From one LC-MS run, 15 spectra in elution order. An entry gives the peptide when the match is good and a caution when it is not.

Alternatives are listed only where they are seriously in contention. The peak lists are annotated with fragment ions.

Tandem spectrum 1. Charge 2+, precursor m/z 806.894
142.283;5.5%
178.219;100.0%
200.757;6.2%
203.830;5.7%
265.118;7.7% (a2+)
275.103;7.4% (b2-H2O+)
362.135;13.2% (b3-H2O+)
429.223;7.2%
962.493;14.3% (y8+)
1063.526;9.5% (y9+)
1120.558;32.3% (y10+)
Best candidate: EYSIGTGSTK[GG]QEAK (0.55)

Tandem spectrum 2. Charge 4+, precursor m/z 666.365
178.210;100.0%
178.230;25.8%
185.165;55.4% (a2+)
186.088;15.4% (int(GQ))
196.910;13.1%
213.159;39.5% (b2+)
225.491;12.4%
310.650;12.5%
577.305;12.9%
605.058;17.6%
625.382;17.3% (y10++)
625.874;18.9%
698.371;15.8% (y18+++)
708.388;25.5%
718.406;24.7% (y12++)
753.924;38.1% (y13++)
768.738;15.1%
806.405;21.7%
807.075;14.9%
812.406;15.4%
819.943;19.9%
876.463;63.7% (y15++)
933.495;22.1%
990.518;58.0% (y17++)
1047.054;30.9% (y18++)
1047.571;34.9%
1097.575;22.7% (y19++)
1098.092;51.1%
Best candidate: VLAGQTLDINMAGEPK[GG]PDRPKGLK (0.40); VLAGQTLDINMAGEPKPDRPK[GG]GLK (0.35); VLAGQTLDINMAGEPKPDRPKGLK[GG] (0.15)

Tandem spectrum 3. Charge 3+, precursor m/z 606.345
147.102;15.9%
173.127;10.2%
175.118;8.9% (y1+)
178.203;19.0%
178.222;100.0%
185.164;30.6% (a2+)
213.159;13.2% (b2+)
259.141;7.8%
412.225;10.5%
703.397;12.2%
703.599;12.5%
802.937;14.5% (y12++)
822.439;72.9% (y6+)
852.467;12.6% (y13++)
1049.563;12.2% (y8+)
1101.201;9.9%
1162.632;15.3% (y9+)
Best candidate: LVAEK[GG]LNIPWNHIR (0.90)

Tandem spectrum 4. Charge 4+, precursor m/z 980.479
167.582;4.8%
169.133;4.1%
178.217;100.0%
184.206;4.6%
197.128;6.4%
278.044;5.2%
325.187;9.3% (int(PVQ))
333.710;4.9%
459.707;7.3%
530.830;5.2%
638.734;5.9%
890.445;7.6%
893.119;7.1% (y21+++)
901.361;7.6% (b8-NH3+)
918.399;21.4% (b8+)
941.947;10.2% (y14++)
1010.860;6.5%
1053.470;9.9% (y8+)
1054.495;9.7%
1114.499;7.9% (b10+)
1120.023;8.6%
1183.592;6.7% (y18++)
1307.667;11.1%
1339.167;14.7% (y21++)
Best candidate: NPSTNFQEPVQPLTQQQVAQM[Oxidation]QLK[GG]YYNSDVHR (0.60)

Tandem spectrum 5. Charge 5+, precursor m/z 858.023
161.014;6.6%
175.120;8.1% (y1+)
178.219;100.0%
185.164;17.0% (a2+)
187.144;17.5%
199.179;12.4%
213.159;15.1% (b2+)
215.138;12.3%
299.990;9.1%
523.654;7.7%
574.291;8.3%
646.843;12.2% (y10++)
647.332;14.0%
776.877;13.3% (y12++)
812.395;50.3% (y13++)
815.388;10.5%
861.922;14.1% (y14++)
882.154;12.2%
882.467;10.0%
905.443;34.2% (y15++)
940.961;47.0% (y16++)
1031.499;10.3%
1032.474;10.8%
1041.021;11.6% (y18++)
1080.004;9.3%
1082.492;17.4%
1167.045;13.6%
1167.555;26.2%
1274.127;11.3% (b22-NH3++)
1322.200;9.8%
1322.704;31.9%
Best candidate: VILDYNTAHNK[GG]VALSEC[Carbamidomethyl]YTVASVAEMPQNYRPHPQR (0.90)

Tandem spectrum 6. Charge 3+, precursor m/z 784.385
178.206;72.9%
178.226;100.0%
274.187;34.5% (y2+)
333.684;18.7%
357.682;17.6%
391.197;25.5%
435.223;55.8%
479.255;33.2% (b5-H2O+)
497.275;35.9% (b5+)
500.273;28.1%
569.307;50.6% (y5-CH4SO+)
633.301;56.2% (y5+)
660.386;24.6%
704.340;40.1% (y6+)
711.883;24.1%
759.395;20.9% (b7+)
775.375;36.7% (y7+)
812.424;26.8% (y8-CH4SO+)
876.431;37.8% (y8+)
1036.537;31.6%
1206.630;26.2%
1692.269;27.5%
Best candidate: APTNIVYK[GG]IDDMTAAPM[Oxidation]DVR (0.90)

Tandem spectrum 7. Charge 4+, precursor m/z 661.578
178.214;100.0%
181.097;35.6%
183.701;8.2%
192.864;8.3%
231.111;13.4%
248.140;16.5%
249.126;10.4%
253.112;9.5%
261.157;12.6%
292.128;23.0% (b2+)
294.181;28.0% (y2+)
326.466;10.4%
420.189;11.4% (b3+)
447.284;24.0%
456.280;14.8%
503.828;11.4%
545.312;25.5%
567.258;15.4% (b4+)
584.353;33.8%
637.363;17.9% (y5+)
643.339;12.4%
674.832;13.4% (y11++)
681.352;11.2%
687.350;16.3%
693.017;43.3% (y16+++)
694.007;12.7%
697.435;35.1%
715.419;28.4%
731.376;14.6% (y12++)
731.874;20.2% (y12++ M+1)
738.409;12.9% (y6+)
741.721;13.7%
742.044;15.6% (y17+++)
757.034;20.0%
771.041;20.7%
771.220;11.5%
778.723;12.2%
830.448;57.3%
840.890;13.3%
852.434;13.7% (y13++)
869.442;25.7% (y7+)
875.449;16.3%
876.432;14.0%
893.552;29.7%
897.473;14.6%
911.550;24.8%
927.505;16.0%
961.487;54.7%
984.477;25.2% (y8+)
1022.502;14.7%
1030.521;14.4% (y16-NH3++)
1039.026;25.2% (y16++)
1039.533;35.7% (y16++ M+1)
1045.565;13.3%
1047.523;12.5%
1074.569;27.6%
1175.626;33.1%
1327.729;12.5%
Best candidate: YQQFPEFK[GG]ILNHDMTLTEFK (0.99)

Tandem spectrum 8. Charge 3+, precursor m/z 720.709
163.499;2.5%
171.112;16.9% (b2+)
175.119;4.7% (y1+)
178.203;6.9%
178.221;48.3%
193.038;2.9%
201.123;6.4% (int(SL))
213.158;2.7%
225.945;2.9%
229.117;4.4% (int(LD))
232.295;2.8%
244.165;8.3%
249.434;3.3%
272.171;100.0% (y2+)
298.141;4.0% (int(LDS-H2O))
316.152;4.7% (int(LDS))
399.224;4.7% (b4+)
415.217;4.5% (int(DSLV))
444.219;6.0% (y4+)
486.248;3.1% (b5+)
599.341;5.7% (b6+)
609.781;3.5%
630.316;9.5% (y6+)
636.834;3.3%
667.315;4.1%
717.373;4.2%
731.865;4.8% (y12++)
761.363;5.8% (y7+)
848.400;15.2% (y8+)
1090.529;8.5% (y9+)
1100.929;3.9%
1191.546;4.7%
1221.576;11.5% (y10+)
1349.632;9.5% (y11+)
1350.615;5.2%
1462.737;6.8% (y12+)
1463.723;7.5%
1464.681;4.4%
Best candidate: VALDSLVLQMK[GG]SMSVGDPR (0.99)

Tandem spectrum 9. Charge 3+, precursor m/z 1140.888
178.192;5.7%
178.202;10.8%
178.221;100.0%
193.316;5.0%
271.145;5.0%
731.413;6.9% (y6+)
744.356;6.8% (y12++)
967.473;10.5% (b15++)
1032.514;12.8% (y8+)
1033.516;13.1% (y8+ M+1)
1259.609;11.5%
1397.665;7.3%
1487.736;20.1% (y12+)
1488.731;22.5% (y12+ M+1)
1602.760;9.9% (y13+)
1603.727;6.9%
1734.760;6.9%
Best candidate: LLNTWTNRYPDAK[GG]MDPMNIWDDIITNR (0.60)

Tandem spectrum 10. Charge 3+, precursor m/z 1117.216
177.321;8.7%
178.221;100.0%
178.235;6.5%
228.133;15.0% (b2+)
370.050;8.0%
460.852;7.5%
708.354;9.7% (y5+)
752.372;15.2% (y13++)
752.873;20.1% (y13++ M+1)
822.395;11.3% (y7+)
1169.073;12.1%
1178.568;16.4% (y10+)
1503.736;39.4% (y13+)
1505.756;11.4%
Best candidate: INLSEQTDITDLFGADLPVEGGK[GG]GGEFAWR (0.60)

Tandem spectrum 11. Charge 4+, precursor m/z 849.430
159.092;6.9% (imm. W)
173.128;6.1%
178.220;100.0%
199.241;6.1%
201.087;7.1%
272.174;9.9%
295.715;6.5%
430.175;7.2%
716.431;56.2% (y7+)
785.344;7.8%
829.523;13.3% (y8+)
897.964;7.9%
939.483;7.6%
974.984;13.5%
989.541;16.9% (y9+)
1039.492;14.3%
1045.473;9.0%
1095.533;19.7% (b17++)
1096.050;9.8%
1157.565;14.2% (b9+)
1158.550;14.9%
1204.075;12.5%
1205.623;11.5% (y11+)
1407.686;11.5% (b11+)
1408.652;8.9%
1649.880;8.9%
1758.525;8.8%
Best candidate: KPDQPYEWLSYK[GG]QVAELSEC[Carbamidomethyl]IGSALIQK (0.55)

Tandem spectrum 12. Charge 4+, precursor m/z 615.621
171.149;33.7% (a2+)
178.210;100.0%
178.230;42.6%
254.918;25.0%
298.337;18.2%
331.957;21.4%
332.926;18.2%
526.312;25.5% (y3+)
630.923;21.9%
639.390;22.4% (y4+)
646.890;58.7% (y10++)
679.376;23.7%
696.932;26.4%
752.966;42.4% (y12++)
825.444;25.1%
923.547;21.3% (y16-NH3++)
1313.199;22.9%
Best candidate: VVGDLLSGTILVGQLELIIK[GG]HK (0.50); VVGDLLSGTILVGQLELIIKHK[GG] (0.10)

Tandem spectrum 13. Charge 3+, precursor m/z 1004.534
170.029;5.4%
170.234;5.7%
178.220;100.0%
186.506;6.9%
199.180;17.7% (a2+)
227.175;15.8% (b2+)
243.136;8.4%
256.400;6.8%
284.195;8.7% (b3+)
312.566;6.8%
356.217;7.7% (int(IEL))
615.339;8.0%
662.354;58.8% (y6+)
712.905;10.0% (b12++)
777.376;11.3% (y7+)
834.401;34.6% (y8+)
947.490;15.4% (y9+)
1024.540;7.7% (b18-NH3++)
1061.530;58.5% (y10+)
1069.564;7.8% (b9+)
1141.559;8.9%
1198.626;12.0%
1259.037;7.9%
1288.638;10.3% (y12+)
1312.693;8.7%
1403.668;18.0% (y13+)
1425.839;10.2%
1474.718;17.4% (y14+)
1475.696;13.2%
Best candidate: LIGVANQK[GG]MIELLADNINLGDPSSMLK (0.90)

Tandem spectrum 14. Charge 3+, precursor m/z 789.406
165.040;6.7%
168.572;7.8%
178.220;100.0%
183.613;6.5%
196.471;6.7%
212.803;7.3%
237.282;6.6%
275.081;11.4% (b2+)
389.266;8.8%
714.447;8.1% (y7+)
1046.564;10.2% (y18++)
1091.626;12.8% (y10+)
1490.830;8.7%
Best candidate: NC[Carbamidomethyl]PYDAK[GG]NVVMFVAQVLVGK (0.60)

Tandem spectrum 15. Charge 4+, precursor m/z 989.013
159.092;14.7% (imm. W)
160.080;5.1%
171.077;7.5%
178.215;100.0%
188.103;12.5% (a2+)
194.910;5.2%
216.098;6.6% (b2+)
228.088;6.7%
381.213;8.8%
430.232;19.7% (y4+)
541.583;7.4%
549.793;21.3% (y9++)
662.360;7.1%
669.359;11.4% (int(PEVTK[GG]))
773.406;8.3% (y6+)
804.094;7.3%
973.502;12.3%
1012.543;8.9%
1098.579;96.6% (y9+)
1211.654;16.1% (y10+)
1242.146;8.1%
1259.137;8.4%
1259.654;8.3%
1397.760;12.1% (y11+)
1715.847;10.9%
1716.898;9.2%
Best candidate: NTPFLYDLVMTHALQWPSLTVQWLPEVTK[GG]PEGK (0.60)

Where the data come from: This one is from Homo sapiens. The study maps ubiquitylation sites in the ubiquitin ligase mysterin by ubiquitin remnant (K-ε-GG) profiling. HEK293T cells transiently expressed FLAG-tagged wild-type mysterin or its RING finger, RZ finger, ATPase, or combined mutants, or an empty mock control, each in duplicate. Experimental condition: strain: HEK293T; material: cells; genotype: mysterin RING finger mutant (H4014N) overexpression; extract: K-ε-GG ubiquitin remnant peptide enrichment. Proteins were proteolysed with trypsin. Peptides were fragmented with HCD and the spectra were recorded on Orbitrap Fusion Lumos.